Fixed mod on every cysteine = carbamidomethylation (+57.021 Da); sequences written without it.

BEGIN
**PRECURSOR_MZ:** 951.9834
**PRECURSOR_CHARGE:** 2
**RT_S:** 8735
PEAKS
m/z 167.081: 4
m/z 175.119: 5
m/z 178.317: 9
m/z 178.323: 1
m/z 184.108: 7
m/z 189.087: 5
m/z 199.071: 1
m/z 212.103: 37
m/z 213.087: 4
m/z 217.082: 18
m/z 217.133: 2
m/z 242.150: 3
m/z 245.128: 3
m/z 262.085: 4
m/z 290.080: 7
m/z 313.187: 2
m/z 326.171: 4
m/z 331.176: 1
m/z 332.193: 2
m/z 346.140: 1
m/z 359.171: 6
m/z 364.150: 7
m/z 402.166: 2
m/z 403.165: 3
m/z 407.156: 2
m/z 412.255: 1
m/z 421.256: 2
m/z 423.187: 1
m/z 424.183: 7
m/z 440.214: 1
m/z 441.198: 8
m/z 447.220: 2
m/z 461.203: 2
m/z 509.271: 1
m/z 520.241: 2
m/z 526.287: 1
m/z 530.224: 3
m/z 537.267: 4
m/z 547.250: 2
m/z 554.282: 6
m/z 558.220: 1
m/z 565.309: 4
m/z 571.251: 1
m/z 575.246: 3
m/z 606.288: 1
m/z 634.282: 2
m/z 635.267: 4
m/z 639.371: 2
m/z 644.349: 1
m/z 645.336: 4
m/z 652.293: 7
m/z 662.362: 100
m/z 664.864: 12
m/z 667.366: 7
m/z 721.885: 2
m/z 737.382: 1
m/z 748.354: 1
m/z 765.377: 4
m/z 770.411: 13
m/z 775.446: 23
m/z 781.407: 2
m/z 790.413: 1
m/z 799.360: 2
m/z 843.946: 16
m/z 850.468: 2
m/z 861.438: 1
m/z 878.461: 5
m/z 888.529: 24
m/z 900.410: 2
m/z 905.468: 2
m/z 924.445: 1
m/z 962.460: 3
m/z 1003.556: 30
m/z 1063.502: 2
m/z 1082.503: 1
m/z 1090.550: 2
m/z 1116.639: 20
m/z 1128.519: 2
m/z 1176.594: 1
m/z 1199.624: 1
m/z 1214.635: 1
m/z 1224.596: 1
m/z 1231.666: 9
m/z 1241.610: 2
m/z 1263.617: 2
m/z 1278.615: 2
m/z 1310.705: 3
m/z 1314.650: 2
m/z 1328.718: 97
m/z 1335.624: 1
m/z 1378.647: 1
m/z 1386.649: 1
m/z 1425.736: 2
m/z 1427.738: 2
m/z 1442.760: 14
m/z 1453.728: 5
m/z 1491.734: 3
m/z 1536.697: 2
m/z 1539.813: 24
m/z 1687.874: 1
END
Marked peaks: {"175.119": "y1", "184.108": "int(PN-CO)", "189.087": "a2", "199.071": "b2-H2O", "212.103": "int(PN)", "213.087": "int(PD)", "217.082": "b2", "217.133": "int(FP-CO)", "245.128": "int(FP)", "326.171": "int(PDL)", "346.140": "b3-H2O", "359.171": "int(FPN)", "364.150": "b3", "421.256": "y3", "424.183": "int(PNPD)", "440.214": "int(NPDL)", "441.198": "int(PDLD)", "461.203": "b4", "537.267": "int(PNPDL)", "547.250": "a5", "554.282": "int(PDLDL)", "558.220": "b5-NH3", "565.309": "y5", "575.246": "b5", "644.349": "y6-H2O", "645.336": "y6-NH3", "652.293": "int(PNPDLD)", "662.362": "y6", "664.864": "y12^2", "667.366": "int(PDLDLL)", "721.885": "y13^2", "770.411": "y14^2", "775.446": "y7", "843.946": "y15^2", "888.529": "y8", "900.410": "b8", "1003.556": "y9", "1116.639": "y10", "1128.519": "b10", "1214.635": "y11-NH3", "1231.666": "y11", "1241.610": "b11", "1310.705": "y12-H2O", "1328.718": "y12", "1378.647": "b13-NH3", "1425.736": "y13-NH3", "1442.760": "y13", "1539.813": "y14"}
Putative IDs: {"SEFPNPDLDLLPGSFVR": 0.99}
Calculated monoisotopic mass: 1901.9523 Da
Intensity explained: 83%
Residues whose order the peaks leave open: S1-E2, G13-S14, F15-V16
Likely co-fragmented peptide: CEICGPDGFTPDKATLDYMVEEGMKGDMLVDGQK/4 at m/z 952.43, with b2 290.080, y3 332.193, b3 403.165, y4 447.220, y7 790.413, y9 962.460, y10 1090.550, y12 1278.615, y14 1536.697

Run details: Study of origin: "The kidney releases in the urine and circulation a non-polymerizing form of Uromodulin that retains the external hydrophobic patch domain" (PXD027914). Recorded for this sample: organism: Homo sapiens; method: Orbitrap Fusion Lumos, trypsin digest, EThcD. Enzymatic digestion was performed using trypsin. Fragmentation: HCD.